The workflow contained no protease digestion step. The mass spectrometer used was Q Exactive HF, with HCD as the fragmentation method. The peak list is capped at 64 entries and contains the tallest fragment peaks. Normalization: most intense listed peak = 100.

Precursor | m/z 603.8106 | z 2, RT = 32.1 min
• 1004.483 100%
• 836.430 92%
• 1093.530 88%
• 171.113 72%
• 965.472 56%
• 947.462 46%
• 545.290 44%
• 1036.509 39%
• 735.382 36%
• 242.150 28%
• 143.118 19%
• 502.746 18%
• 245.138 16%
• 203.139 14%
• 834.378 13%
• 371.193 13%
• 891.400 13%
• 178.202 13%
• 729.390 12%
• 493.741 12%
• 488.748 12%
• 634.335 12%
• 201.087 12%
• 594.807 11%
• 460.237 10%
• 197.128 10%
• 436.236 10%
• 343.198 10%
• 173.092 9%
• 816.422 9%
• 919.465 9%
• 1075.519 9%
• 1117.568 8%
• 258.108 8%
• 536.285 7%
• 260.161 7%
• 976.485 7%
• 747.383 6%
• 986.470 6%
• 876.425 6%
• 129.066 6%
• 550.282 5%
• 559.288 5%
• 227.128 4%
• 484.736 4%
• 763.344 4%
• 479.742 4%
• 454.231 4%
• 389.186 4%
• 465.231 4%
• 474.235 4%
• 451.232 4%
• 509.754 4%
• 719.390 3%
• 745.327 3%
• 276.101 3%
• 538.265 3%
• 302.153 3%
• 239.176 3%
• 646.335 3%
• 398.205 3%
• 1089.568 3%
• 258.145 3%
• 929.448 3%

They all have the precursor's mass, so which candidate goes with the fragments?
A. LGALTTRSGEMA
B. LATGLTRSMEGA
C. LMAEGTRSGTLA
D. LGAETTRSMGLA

D (LGAETTRSMGLA). b and y ions with a match: 7 for A, 4 for B, 6 for C and 19 for D.

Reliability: firm
Identified fragments:
* 129.066 = int GA
* 143.118 = a(2)
* 171.113 = b(2)
* 173.092 = int AE-CO
* 201.087 = int AE
* 203.139 = y(2)
* 242.150 = b(3)
* 258.108 = int GAE
* 260.161 = y(3)
* 276.101 = int SMG
* 302.153 = int MGL
* 343.198 = a(4)
* 371.193 = b(4)
* 389.186 = int SMGL
* 454.231 = b(5)-H2O
* 465.231 = b(9)-H2O++
* 474.235 = b(9)++
* 493.741 = b(10)-H2O++
* 502.746 = b(10)++
* 509.754 = y(10)-H2O++
* 538.265 = y(11)-H2O++
* 550.282 = b(11)-H2O++
* 559.288 = b(11)++
* 594.807 = p-H2O++
* 634.335 = y(6)
* 729.390 = b(7)
* 735.382 = y(7)
* 816.422 = b(8)
* 836.430 = y(8)
* 919.465 = a(9)
* 929.448 = b(9)-H2O
* 947.462 = b(9)
* 965.472 = y(9)
* 976.485 = a(10)
* 986.470 = b(10)-H2O
* 1004.483 = b(10)
* 1036.509 = y(10)
* 1075.519 = y(11)-H2O
* 1089.568 = a(11)
* 1093.530 = y(11)
* 1117.568 = b(11)